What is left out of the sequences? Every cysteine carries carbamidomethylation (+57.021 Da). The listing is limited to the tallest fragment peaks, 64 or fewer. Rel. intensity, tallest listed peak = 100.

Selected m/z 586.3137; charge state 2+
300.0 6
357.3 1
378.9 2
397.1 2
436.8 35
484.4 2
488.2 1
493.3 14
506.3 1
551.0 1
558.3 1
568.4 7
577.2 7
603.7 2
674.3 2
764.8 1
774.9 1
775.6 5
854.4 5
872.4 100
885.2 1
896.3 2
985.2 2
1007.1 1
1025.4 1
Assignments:
mz,ion
488.2,y(4)
872.4,y(8)
436.8,y(8)++
493.3,y(9)++
300.0,b(3)
397.1,b(4)
896.3,b(9)
854.4,y(8)-H2O
484.4,y(9)-H2O++
577.2,precursor-H2O++
Interpretation: ADIPTADLVEK
Confidence in the match: 0.99
Mods: none | Elemental formula: C51H86N12O19 | Matched intensity: 85% | Bond coverage: 5 of 10

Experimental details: Species of origin: Oryza sativa. Recorded for this sample: material: undifferentiated cultured cells; extract: tryptic digest; fraction: SCX fraction 1. Digested with trypsin. The experiment used LTQ Orbitrap as its mass spectrometer. MS2 resolution: low (0.5 m/z tolerance).